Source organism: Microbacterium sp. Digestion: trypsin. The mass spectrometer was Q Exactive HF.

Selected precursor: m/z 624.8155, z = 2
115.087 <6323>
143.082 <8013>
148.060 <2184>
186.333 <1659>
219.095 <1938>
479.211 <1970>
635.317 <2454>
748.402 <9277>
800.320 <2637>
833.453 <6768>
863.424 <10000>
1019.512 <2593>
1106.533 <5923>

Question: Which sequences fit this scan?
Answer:
1. AASGVDLRPYAE, probability 0.99

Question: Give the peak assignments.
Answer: 115.087 a2; 143.082 b2; 148.060 y1; 219.095 y2; 479.211 y4; 635.317 y5; 748.402 y6; 863.424 y7; 1019.512 y9; 1106.533 y10

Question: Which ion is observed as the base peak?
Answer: Assignment for m/z 863.424: y7, i.e. the last 7 residues (DLRPYAE), charge 1+.

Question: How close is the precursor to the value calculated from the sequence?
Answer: From the calculated m/z, 624.8146, an error of +1.5 ppm follows.